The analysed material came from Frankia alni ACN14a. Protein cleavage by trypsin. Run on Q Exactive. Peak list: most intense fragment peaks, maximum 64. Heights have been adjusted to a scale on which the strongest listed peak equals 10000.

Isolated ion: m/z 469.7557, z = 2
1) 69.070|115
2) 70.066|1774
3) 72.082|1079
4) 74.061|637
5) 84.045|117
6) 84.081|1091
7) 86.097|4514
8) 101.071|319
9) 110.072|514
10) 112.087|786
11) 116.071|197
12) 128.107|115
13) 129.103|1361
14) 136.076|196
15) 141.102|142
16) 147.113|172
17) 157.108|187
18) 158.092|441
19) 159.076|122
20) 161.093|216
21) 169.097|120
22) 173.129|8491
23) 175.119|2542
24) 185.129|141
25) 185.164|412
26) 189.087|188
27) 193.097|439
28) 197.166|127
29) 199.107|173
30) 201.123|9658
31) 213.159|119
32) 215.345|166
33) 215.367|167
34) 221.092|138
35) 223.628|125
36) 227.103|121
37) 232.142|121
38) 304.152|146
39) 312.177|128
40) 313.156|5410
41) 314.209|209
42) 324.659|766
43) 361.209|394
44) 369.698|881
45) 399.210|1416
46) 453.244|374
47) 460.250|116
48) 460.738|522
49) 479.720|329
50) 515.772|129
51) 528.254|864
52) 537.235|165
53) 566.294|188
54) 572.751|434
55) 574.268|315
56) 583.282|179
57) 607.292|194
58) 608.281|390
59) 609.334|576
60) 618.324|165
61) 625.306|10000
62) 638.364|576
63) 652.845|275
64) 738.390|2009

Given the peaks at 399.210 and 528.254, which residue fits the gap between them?
Measured gap 129.044 versus residue mass 129.043: a match to glutamate (E).

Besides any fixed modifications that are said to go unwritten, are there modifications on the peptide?
No, none to report.

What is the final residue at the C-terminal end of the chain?
Arginine, written R.

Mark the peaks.
y1 175.12; y2 312.18; y3 399.21; y4 528.25; y5 625.31; y5(2+) 313.16; y6 738.39; y6(2+) 369.70; b2 201.12; b3 314.21; y1-18 157.11; y1-17 158.09; y5-18 607.29; y5-17 608.28; y5-18(2+) 304.15; a1 74.06; a2 173.13; VI-28 internal 185.16; PE-28 internal 199.11; VI internal 213.16; PE internal 227.10; imm(P) 70.07; imm(V) 72.08; imm(E-18) 84.05; imm(L/I) 86.10; imm(H) 110.07; imm(R-17) 112.09

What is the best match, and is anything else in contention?
TVIPESHR
P(correct): 99%
Other contenders: none